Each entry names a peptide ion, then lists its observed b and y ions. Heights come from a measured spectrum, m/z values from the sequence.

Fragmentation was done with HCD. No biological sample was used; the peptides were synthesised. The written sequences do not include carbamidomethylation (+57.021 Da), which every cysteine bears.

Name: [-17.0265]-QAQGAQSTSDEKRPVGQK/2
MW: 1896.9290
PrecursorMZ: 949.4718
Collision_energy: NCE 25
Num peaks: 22
275.171 13 y2
311.135 29 b3
332.193 37 y3
368.156 82 b4
439.194 100 b5
528.314 93 y5
567.252 55 b6
654.284 34 b7
666.349 31 y12^2
684.415 73 y6
730.379 56 y13^2
765.897 17 y14^2
794.408 56 y15^2
812.510 68 y7
858.437 36 y16^2
876.419 87 b17^2
957.391 20 b10
1056.580 25 y9
1143.612 49 y10
1244.659 40 y11
1331.691 53 y12
1370.630 57 b13

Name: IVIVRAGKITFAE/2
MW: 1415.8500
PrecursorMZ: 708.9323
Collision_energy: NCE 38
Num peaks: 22
148.060 50 y1
213.160 100 b2
219.098 43 y2
326.244 18 b3
366.166 7 y3
419.287 3 b8^2
467.214 5 y4
475.829 6 b9^2
526.353 5 b10^2
581.413 16 b5
599.887 3 b11^2
602.856 4 y11^2
635.406 5 b12^2
709.472 14 b7
837.567 61 b8
950.651 17 b9
992.552 6 y9
1051.699 12 b10
1091.621 14 y10
1198.767 3 b11
1204.705 31 y11
1303.773 8 y12

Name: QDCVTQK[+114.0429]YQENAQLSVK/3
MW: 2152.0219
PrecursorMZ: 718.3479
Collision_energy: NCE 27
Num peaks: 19
147.113 35 y1
244.093 27 b2
246.181 21 y2
333.213 29 y3
404.123 21 b3
446.297 31 y4
503.192 16 b4
574.356 25 y5
590.304 36 y10^2
645.393 30 y6
711.373 44 y11^2
732.298 19 b6
759.436 51 y7
825.926 67 y13^2
875.460 25 y14^2
888.479 100 y8
955.475 30 y15^2
1016.537 86 y9
1179.600 52 y10

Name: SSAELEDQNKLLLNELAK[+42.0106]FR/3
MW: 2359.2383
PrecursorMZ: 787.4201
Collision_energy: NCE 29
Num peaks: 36
175.071 10 b2
175.119 17 y1
246.108 13 b3
322.187 24 y2
338.711 2 y5^2
375.151 35 b4
488.235 15 b5
492.293 33 y3
551.754 12 b10^2
563.330 90 y4
608.296 13 b11^2
617.278 10 b6
664.838 6 b12^2
676.414 69 y5
693.927 7 y11^2
750.948 2 y12^2
778.402 6 b14^2
805.457 41 y6
814.978 9 y13^2
842.923 11 b15^2
860.363 2 b8
872.491 28 y14^2
899.465 2 b16^2
919.500 100 y7
937.013 40 y15^2
974.406 3 b9
993.555 36 y16^2
1032.584 58 y8
1058.076 18 y17^2
1093.594 11 y18^2
1102.501 16 b10
1145.668 29 y9
1215.585 29 b11
1258.752 14 y10
1328.669 19 b12
1441.753 6 b13

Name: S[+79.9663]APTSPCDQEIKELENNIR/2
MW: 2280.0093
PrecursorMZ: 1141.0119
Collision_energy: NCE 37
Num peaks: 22
175.119 21 y1
288.203 4 y2
402.246 12 y3
516.289 40 y4
645.331 31 y5
693.373 4 y11^2
750.886 6 y12^2
758.416 56 y6
830.902 9 y13^2
879.428 100 y14^2
887.458 81 y7
922.944 41 y15^2
973.468 6 y16^2
1015.553 94 y8
1021.994 46 y17^2
1057.513 9 y18^2
1128.637 54 y9
1257.680 31 y10
1385.738 40 y11
1500.765 15 y12
1660.796 9 y13
1757.849 26 y14

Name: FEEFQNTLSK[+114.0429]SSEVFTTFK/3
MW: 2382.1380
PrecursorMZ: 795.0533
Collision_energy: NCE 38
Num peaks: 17
147.113 42 y1
277.118 100 b2
294.181 40 y2
395.229 41 y3
406.161 38 b3
496.277 48 y4
553.229 4 b4
643.345 56 y5
681.288 5 b5
742.413 25 y6
871.456 17 y7
896.378 5 b7
958.488 32 y8
1045.520 52 y9
1287.658 9 y10
1374.690 24 y11
1487.774 7 y12

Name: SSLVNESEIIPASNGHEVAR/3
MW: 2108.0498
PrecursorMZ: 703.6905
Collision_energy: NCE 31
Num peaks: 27
175.071 5 b2
175.119 4 y1
246.156 2 y2
288.155 20 b3
345.224 3 y3
387.224 6 b4
435.215 4 y8^2
470.733 3 y9^2
474.267 2 y4
519.260 60 y10^2
575.802 12 y11^2
611.326 2 y5
630.309 2 b6
632.344 2 y12^2
668.347 5 y6
740.381 3 y14^2
782.390 4 y7
804.902 1 y15^2
846.384 1 b8
861.924 3 y16^2
869.422 8 y8
940.460 6 y9
1037.512 100 y10
1150.596 14 y11
1263.680 5 y12
1392.723 1 y13
1479.755 1 y14

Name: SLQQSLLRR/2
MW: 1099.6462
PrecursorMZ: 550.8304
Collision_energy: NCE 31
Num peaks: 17
175.119 100 y1
201.123 47 b2
322.714 2 y5^2
329.182 23 b3
331.220 3 y2
386.743 12 y6^2
444.304 3 y3
450.772 59 y7^2
457.241 9 b4
507.314 17 y8^2
544.273 7 b5
557.388 8 y4
644.420 24 y5
657.357 2 b6
772.479 25 y6
900.537 14 y7
926.542 68 b8

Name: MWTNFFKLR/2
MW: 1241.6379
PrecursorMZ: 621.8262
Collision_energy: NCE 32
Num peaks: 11
175.119 24 y1
288.203 7 y2
318.127 25 b2
416.298 7 y3
463.266 14 y7^2
556.306 21 y8^2
563.366 18 y4
710.435 21 y5
824.478 39 y6
925.525 100 y7
1111.605 19 y8

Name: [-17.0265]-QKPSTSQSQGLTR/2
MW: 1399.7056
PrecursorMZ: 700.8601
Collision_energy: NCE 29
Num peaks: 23
175.119 5 y1
240.134 19 b2
276.167 6 y2
337.187 4 b3
389.251 2 y3
424.219 6 b4
446.272 11 y4
489.254 3 y9^2
525.267 6 b5
563.280 4 b11^2
574.331 6 y5
581.297 100 y11^2
612.299 3 b6
661.363 20 y6
740.357 4 b7
789.421 10 y7
827.389 1 b8
876.453 18 y8
955.448 2 b9
977.501 11 y9
1064.533 8 y10
1125.553 1 b11
1161.586 17 y11

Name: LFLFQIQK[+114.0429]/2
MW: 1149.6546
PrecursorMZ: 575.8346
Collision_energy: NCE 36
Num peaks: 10
261.160 100 b2
374.244 10 b3
389.214 58 y2
502.298 25 y3
521.312 2 b4
630.357 5 y4
649.371 3 b5
777.425 8 y5
890.513 5 b7
1037.578 1 y7

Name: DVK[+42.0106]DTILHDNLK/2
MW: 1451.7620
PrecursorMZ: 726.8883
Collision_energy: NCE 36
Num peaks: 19
147.113 34 y1
215.103 27 b2
260.197 14 y2
370.208 8 y6^2
374.240 36 y3
385.208 47 b3
489.267 54 y4
500.235 2 b4
601.283 15 b5
619.841 30 y10^2
626.326 100 y5
714.367 3 b6
739.410 76 y6
852.494 28 y7
953.541 50 y8
1068.568 85 y9
1079.537 8 b9
1193.580 9 b10
1238.674 32 y10

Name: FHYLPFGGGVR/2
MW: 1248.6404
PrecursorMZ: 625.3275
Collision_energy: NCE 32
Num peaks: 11
175.119 4 y1
285.135 100 b2
345.190 1 y7^2
445.252 3 y5
448.198 71 b3
551.793 20 y10^2
561.282 8 b4
592.320 3 y6
689.373 100 y7
802.457 44 y8
965.520 93 y9